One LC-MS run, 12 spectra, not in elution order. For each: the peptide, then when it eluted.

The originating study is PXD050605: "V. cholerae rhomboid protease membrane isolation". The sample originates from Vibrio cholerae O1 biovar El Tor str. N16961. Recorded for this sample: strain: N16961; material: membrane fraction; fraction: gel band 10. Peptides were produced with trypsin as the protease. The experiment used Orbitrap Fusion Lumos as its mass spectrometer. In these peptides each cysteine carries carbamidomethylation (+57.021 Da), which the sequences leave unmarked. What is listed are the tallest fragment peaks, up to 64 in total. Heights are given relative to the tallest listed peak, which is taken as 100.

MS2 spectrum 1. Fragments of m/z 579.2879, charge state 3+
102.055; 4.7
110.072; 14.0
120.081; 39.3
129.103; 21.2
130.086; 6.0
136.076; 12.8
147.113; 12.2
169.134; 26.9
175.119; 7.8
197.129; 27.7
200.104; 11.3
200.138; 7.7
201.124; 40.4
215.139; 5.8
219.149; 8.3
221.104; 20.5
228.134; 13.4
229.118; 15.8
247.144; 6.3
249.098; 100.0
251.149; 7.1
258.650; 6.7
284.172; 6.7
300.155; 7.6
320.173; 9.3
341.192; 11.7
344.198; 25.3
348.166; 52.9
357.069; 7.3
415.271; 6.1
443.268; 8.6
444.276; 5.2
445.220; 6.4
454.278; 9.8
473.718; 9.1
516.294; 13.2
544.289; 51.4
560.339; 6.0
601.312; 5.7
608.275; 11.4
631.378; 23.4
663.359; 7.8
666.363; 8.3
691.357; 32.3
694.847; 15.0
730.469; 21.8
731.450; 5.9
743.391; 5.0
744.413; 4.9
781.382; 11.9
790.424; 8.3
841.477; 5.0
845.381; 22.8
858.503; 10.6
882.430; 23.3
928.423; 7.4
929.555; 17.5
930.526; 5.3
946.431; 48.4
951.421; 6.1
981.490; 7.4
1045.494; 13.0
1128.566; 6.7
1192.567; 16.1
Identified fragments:
- 147.113: y1 +K
- 284.172: y2 +H
- 341.192: y3 +G
- 454.278: y4 +I
- 601.312: y5 +M[+15.9949]
- 845.381: y7 +DE
- 946.431: y8 +T
- 473.718: y8 2+
- 1045.494: y9 +V
- 1192.567: y10 +F
- 694.847: y12 2+ +PV
- 249.098: b2 +[-17.0265]-QH
- 348.166: b3 +V
- 445.220: b4 +P
- 544.289: b5 +V
- 691.357: b6 +F
- 790.424: b7 +V
- 129.103: y1-H2O
- 130.086: y1-NH3
- 781.382: y7-CH4SO
- 882.430: y8-CH4SO
- 928.423: y8-H2O
- 1128.566: y10-CH4SO
- 221.104: a2
- 320.173: a3
- 516.294: a5
- 663.359: a6
- 169.134: int. VP-CO
- 197.129: int. VP
- 201.124: int. VT
- 219.149: int. VF-CO
- 247.144: int. VF
- 344.198: int. PVF
- 443.268: int. VPVF
- 102.055: imm(E)
- 110.072: imm(H)
- 120.081: imm(F)
Assignment: [-17.0265]-QHVPVFVTDEM[+15.9949]IGHK
Estimated confidence: 99%
Eluted at 20.6 min

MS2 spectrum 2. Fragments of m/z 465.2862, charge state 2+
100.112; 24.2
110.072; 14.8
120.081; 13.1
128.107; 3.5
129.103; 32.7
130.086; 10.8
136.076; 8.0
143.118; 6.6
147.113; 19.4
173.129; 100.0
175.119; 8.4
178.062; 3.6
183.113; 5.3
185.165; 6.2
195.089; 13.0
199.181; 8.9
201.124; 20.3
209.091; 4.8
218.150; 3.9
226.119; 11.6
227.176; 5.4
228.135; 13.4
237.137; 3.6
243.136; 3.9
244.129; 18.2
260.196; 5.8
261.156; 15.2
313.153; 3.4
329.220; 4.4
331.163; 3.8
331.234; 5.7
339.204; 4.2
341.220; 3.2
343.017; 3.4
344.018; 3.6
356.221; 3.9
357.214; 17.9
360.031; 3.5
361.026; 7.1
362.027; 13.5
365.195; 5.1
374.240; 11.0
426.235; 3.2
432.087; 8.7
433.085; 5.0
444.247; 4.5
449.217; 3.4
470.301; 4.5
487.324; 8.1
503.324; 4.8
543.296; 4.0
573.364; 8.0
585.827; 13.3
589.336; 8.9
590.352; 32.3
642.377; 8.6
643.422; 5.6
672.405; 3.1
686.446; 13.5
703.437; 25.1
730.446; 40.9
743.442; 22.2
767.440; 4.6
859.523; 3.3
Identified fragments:
- 147.113: y1 +K
- 218.150: y2 +A
- 331.234: y3 +I
- 573.364: y5 +LE
- 686.446: y6 +L
- 244.129: b2 +DK
- 357.214: b3 +L
- 470.301: b4 +L
- 129.103: y1-H2O
- 130.086: y1-NH3
- 201.124: y2-NH3
- 226.119: b2-H2O
- 339.204: b3-H2O
- 329.220: a3
Assignment: DKLLEIAK
Estimated confidence: 99%
Further peaks fit a co-eluting peptide: SISGVIINK/2 at m/z 465.78, with y2 261.156, y3 374.240, b5 444.247, y4 487.324, y7 730.446
Eluted at 16.6 min

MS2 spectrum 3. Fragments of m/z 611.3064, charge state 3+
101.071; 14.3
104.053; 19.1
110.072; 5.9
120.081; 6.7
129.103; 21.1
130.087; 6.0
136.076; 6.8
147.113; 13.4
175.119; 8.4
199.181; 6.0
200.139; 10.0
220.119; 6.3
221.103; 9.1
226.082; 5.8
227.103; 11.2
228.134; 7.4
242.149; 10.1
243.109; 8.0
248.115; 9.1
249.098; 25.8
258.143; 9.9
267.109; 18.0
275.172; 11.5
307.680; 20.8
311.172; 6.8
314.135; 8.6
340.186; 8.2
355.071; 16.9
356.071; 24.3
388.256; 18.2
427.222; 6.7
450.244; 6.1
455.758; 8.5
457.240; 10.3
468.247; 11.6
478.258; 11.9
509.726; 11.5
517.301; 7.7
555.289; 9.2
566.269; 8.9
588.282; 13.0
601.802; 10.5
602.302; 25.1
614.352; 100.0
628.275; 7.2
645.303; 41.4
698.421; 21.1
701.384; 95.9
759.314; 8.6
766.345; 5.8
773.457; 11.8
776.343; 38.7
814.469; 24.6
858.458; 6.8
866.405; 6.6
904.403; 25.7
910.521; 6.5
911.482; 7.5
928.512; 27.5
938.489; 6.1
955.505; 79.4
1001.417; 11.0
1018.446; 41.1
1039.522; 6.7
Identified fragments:
- 147.113: y1 +K
- 275.172: y2 +Q
- 388.256: y3 +L
- 517.301: y4 +E
- 614.352: y5 +P
- 307.680: y5 2+
- 701.384: y6 +S
- 814.469: y7 +L
- 928.512: y8 +N
- 200.139: b2 +KA
- 457.240: b4 +EQ
- 588.282: b5 +M
- 645.303: b6 +G
- 776.343: b7 +M
- 904.403: b8 +Q
- 1018.446: b9 +N
- 509.726: b9 2+
- 566.269: b10 2+ +L
- 129.103: y1-H2O
- 130.087: y1-NH3
- 258.143: y2-NH3
- 911.482: y8-NH3
- 455.758: y8-H2O 2+
- 311.172: b3-H2O
- 220.119: b4-H2O 2+
- 628.275: b6-NH3
- 759.314: b7-NH3
- 1001.417: b9-NH3
- 227.103: int. PE
- 228.134: int. NL
- 242.149: int. LQ
- 243.109: int. QN
- 314.135: int. SPE
- 340.186: int. PEL
- 427.222: int. LSPE
- 468.247: int. PELQ
- 101.071: imm(Q)
- 104.053: imm(M)
Assignment: KAEQMGMQNLSPELQK
Estimated confidence: 99%
Eluted at 18.0 min

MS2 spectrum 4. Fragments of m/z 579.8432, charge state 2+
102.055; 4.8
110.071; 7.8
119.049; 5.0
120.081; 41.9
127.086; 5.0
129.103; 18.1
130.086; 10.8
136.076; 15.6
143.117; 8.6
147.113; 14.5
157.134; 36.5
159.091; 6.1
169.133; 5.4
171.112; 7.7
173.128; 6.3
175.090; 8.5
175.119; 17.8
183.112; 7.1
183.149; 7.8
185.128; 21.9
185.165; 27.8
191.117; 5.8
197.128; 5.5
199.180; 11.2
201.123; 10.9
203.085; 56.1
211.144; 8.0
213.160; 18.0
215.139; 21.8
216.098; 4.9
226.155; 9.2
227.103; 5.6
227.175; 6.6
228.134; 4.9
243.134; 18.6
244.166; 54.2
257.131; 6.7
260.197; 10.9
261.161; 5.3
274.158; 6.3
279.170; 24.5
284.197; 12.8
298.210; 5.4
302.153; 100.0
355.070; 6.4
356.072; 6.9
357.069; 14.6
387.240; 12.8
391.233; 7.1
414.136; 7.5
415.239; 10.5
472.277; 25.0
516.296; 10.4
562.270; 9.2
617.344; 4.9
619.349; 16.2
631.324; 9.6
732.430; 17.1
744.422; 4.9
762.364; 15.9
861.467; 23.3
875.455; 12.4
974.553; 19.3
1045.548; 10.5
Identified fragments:
- 147.113: y1 +K
- 260.197: y2 +L
- 472.277: y4 +PD
- 619.349: y5 +F
- 732.430: y6 +I
- 861.467: y7 +E
- 974.553: y8 +I
- 185.128: b2 +AI
- 298.210: b3 +I
- 129.103: y1-H2O
- 130.086: y1-NH3
- 157.134: a2
- 102.055: imm(E)
- 120.081: imm(F)
Assignment: AIIEIFPDLK
Estimated confidence: 99%
Eluted at 23.3 min

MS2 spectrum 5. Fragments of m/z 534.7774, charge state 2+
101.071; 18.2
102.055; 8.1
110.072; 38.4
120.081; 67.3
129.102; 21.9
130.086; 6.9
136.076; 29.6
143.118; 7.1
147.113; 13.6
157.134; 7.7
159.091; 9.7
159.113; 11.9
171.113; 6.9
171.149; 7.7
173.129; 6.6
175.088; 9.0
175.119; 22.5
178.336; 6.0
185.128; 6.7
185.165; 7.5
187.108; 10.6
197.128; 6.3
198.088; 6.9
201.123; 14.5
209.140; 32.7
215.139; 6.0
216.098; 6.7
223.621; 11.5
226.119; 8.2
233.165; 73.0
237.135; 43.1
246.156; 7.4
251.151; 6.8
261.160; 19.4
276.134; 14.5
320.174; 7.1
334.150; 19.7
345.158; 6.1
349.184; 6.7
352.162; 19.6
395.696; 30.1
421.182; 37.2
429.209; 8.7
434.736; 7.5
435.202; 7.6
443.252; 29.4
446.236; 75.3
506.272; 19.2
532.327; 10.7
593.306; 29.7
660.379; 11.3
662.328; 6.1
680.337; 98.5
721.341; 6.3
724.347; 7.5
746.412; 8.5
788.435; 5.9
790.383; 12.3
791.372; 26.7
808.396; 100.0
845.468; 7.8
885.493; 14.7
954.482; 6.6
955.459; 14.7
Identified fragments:
- 175.119: y1 +R
- 349.184: y3 +SS
- 446.236: y4 +P
- 223.621: y4 2+
- 593.306: y5 +F
- 680.337: y6 +S
- 808.396: y7 +Q
- 955.459: y8 +F
- 261.160: b2 +LF
- 429.209: y4-NH3
- 662.328: y6-H2O
- 791.372: y7-NH3
- 395.696: y7-H2O 2+
- 790.383: b7-NH3
- 233.165: a2
- 198.088: int. QS-H2O
- 216.098: int. QS
- 276.134: int. FQ
- 101.071: imm(Q)
- 120.081: imm(F)
Assignment: LFQSFPSSR
Estimated confidence: 99%
Eluted at 18.6 min

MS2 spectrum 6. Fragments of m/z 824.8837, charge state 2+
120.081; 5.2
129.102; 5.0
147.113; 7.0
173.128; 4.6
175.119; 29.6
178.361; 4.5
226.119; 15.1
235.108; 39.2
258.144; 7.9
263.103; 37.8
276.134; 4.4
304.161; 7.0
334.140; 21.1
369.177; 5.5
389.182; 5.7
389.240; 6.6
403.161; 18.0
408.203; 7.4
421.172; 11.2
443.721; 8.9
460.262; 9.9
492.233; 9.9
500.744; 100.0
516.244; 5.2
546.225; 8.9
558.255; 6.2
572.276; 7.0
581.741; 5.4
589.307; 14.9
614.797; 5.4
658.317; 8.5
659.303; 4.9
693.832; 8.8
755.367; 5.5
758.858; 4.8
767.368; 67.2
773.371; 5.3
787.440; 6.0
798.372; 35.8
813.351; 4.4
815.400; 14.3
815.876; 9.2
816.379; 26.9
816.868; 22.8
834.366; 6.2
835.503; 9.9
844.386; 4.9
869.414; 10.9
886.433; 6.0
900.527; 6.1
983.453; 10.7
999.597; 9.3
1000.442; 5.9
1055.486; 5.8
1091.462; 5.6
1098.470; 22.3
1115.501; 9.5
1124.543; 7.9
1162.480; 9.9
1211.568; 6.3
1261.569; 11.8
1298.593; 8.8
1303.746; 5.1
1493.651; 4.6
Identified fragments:
- 175.119: y1 +R
- 304.161: y2 +E
- 460.262: y3 +R
- 589.307: y4 +E
- 815.400: y6 +PE
- 886.433: y7 +A
- 443.721: y7 2+
- 500.744: y8 2+ +N
- 1115.501: y9 +D
- 558.255: y9 2+
- 614.797: y10 2+ +I
- 658.317: y11 2+ +S
- 693.832: y12 2+ +A
- 767.368: y13 2+ +F
- 263.103: b2 +DF
- 334.140: b3 +A
- 421.172: b4 +S
- 834.366: b8
- 572.276: y4-NH3
- 798.372: y6-NH3
- 869.414: y7-NH3
- 983.453: y8-NH3
- 492.233: y8-NH3 2+
- 1098.470: y9-NH3
- 1211.568: y10-NH3
- 1298.593: y11-NH3
- 758.858: y13-NH3 2+
- 403.161: b4-H2O
- 516.244: b5-H2O
- 235.108: a2
- 815.876: p-H2O 2+
- 816.379: p-NH3 2+
- 120.081: imm(F)
Assignment: DFASIDNAPEERER
Estimated confidence: 99%
Eluted at 16.6 min

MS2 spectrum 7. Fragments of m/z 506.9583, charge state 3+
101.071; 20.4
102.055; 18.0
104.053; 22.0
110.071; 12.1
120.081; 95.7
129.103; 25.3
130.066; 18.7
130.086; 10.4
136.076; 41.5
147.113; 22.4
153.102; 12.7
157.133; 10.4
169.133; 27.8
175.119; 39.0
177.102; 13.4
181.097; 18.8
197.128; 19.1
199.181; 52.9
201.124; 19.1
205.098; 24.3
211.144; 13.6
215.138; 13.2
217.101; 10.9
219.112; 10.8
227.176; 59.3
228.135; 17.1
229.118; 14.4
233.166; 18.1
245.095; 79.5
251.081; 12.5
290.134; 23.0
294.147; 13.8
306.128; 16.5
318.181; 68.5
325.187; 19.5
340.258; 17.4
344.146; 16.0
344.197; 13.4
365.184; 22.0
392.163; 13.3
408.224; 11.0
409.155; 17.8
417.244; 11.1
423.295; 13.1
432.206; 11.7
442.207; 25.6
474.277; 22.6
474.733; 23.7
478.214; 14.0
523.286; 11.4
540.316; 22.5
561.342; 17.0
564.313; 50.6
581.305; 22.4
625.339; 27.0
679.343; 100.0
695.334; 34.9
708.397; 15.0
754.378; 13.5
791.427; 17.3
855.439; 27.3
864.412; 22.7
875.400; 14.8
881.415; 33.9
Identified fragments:
- 147.113: y1 +K
- 294.147: y2 +M[+15.9949]
- 365.184: y3 +A
- 625.339: y5 +FL
- 754.378: y6 +E
- 227.176: b2 +IL
- 340.258: b3 +I
- 129.103: y1-H2O
- 130.086: y1-NH3
- 561.342: y5-CH4SO
- 791.427: y7-CH4SO
- 581.305: y10-H2O 2+
- 199.181: a2
- 325.187: int. PVQ
- 423.295: int. LIPV
- 101.071: imm(Q)
- 102.055: imm(E)
- 104.053: imm(M)
- 120.081: imm(F)
Assignment: ILIPVQTEFLAM[+15.9949]K
Estimated confidence: 99%
Eluted at 22.7 min

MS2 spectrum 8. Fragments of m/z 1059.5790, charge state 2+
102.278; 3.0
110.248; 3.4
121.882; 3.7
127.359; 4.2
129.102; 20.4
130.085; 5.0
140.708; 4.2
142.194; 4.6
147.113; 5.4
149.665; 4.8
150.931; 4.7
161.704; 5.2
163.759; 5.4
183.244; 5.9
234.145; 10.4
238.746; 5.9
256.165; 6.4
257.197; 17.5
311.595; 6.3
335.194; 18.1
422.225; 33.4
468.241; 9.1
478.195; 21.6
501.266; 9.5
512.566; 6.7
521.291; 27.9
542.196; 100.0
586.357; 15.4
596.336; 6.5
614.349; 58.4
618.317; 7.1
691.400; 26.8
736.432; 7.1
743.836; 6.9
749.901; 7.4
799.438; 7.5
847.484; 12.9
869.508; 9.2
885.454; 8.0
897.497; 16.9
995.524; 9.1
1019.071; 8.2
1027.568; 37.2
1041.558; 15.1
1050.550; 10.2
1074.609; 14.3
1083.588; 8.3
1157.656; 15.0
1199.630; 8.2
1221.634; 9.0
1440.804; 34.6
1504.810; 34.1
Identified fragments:
- 147.113: y1 +K
- 234.145: y2 +S
- 335.194: y3 +T
- 422.225: y4 +S
- 521.291: y5 +V
- 691.400: y7 +AV
- 847.484: y9 +GV
- 1074.609: y12 +GGL
- 1221.634: y13 +M[+15.9949]
- 1504.810: y16 +PSV
- 995.524: y20 2+
- 257.197: b2 +KK
- 501.266: b4 +DE
- 614.349: b5 +L
- 897.497: b8 +PSV
- 749.901: b15 2+
- 799.438: b16 2+ +V
- 129.102: y1-H2O
- 130.085: y1-NH3
- 1157.656: y13-CH4SO
- 1440.804: y16-CH4SO
- 596.336: b5-H2O
- 586.357: a5
- 869.508: a8
Assignment: KKDELPSVM[+15.9949]GGLGVAVVSTSK
Estimated confidence: 99%
Eluted at 19.4 min

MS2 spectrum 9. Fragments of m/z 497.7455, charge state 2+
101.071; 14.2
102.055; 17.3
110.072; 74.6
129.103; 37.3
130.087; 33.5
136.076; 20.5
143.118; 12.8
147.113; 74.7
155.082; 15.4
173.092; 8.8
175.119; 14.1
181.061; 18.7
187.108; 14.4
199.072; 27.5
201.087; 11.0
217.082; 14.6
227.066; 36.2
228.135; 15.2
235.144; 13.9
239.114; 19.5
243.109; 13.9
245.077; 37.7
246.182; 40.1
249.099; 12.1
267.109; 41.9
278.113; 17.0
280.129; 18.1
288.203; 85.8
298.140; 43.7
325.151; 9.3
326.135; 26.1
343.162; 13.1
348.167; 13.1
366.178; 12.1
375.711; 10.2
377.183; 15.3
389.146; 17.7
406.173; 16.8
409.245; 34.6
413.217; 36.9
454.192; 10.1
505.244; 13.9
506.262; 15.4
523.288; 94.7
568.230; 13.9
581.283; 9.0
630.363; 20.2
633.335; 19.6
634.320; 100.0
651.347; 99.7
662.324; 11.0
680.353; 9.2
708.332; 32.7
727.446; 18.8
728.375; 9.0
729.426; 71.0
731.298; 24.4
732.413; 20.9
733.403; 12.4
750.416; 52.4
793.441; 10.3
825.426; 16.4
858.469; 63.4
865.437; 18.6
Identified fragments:
- 147.113: y1 +K
- 246.182: y2 +V
- 409.245: y3 +Y
- 523.288: y4 +N
- 651.347: y5 +Q
- 750.416: y6 +V
- 375.711: y6 2+
- 865.437: y7 +D
- 245.077: b2 +ED
- 129.103: y1-H2O
- 130.087: y1-NH3
- 506.262: y4-NH3
- 634.320: y5-NH3
- 227.066: b2-H2O
- 326.135: b3-H2O
- 454.192: b4-H2O
- 731.298: b6-H2O
- 102.055: a1
- 217.082: a2
- 228.135: int. VQ
- 243.109: int. QN
- 278.113: int. NY
- 343.162: int. DVQ
- 377.183: int. NYV
- 406.173: int. QNY
- 505.244: int. VQNY
- 101.071: imm(Q)
- 136.076: imm(Y)
Assignment: EDVQNYVK
Estimated confidence: 99%
Eluted at 14.7 min

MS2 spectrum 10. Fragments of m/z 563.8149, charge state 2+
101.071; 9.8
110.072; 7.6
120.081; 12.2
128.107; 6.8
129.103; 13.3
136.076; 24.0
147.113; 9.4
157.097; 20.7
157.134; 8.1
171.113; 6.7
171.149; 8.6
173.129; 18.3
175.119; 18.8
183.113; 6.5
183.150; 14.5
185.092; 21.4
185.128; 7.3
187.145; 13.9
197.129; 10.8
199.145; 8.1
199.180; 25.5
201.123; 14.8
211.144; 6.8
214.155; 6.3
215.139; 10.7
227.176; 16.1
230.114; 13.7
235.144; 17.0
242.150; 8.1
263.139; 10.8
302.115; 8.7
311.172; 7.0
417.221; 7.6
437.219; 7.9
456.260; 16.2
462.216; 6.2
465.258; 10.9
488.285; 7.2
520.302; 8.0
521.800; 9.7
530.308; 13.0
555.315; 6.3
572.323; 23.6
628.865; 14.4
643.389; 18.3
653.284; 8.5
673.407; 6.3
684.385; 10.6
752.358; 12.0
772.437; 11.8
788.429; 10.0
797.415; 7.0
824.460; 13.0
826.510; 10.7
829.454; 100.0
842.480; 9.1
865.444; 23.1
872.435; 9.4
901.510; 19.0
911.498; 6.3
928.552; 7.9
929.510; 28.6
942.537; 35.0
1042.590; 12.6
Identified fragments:
- 175.119: y1 +R
- 417.221: y3 +QN
- 530.308: y4 +I
- 643.389: y5 +L
- 772.437: y6 +E
- 829.454: y7 +G
- 942.537: y8 +I
- 520.302: y9 2+ +P
- 185.092: b2 +SP
- 157.097: a2
- 101.071: imm(Q)
Assignment: SPIGELIQNR
Estimated confidence: 99%
Eluted at 21.0 min

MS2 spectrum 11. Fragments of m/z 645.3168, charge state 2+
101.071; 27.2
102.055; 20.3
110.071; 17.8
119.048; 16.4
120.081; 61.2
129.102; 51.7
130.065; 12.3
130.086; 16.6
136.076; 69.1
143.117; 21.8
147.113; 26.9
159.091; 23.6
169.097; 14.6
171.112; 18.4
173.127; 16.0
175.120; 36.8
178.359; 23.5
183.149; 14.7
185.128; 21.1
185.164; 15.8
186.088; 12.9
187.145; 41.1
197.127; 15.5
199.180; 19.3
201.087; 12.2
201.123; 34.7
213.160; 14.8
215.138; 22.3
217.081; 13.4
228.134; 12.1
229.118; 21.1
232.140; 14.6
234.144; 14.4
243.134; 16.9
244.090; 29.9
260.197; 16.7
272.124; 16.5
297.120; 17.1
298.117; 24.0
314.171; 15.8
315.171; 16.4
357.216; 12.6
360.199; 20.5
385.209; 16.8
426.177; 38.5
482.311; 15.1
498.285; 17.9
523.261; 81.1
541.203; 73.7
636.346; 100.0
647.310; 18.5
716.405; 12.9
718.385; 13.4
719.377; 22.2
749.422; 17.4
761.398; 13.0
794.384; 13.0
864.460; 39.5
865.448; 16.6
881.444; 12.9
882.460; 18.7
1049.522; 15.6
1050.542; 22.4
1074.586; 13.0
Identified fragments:
- 175.120: y1 +R
- 232.140: y2 +G
- 360.199: y3 +Q
- 523.261: y4 +Y
- 636.346: y5 +I
- 864.460: y7 +DI
- 298.117: b2 +[-17.0265]-QW
- 426.177: b3 +Q
- 541.203: b4 +D
- 101.071: imm(Q)
- 136.076: imm(Y)
- 159.091: imm(W)
Assignment: [-17.0265]-QWQDIIYQGR
Estimated confidence: 99%
Eluted at 23.6 min

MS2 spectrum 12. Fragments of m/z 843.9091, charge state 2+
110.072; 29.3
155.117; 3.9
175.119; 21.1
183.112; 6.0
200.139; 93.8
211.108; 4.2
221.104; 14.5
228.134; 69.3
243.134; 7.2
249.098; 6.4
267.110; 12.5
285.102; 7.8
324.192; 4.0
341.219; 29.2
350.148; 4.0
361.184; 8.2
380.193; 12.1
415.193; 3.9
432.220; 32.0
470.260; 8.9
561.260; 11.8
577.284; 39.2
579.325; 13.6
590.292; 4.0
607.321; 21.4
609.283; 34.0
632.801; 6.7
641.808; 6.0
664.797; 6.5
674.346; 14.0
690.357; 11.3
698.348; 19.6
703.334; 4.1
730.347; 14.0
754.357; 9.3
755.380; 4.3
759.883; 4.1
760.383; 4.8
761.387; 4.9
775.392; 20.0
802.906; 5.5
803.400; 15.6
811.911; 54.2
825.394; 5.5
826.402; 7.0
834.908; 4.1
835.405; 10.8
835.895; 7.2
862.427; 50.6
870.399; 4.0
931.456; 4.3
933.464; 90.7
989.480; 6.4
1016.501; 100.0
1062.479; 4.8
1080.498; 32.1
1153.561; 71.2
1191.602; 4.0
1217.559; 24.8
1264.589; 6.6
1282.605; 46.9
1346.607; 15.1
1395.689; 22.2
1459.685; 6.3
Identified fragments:
- 175.119: y1 +R
- 361.184: y3 +GE
- 432.220: y4 +A
- 561.260: y5 +E
- 674.346: y6 +L
- 775.392: y7 +T
- 862.427: y8 +S
- 933.464: y9 +A
- 1080.498: y10 +M[+15.9949]
- 1217.559: y11 +H
- 609.283: y11 2+
- 1346.607: y12 +E
- 1459.685: y13 +L
- 730.347: y13 2+
- 228.134: b2 +NI
- 341.219: b3 +L
- 470.260: b4 +E
- 607.321: b5 +H
- 754.357: b6 +M[+15.9949]
- 825.394: b7 +A
- 415.193: y4-NH3
- 1016.501: y10-CH4SO
- 1153.561: y11-CH4SO
- 577.284: y11-CH4SO 2+
- 1282.605: y12-CH4SO
- 664.797: y12-H2O 2+
- 1395.689: y13-CH4SO
- 698.348: y13-CH4SO 2+
- 211.108: b2-NH3
- 324.192: b3-NH3
- 590.292: b5-NH3
- 690.357: b6-CH4SO
- 1191.602: b11-CH4SO
- 200.139: a2
- 579.325: a5
- 811.911: p-CH4SO 2+
- 834.908: p-H2O 2+
- 243.134: int. LE
- 249.098: int. EH-H2O
- 267.110: int. EH
- 285.102: int. HM[+15.9949]
- 380.193: int. LEH
- 110.072: imm(H)
Assignment: NILEHM[+15.9949]ASTLEAGER
Estimated confidence: 99%
Eluted at 18.4 min